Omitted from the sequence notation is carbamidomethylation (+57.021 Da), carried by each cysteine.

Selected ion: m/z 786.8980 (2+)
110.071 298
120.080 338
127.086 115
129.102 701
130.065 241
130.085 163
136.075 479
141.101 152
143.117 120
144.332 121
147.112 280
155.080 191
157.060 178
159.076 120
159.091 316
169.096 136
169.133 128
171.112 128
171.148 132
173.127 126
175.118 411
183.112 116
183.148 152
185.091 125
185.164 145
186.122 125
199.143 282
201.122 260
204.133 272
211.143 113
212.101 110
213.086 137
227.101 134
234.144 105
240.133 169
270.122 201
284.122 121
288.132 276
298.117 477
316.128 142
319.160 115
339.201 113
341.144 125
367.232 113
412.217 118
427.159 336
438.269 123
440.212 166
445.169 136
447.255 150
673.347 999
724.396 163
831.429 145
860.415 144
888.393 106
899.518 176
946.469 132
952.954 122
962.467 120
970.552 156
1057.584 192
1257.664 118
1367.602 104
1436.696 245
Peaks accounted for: y_1-18 (129.10), y_1-17 (130.09), y_1 (147.11), immonium W (159.09), y_2 (234.14), a_2 (288.13), b_2-18 (298.12), b_2 (316.13), internal PEN (341.14), b_3-18 (427.16), internal PENV (440.21), b_3 (445.17), y_4 (447.26), y_6 (673.35), y_8 (899.52), y_9 (970.55), y_10 (1057.58), y_12 (1257.66)
Best hit: EWEASALLPENVSK - 99%
Calculated monoisotopic mass: 1571.7831 Da; Precursor mass error: -1.1 ppm; Intensity explained: 39%; Cleavages seen: 9 of 13; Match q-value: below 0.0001; Taxon: Sparus aurata; Residues the ladder does not order: E1-W2, P9-E10, N11-V12

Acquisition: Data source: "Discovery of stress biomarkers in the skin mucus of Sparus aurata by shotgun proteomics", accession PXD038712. The material is from Sparus aurata. Recorded for this sample: material: skin mucus; treatment: hypoxia. Cleaved with trypsin. Source instrument: Q Exactive.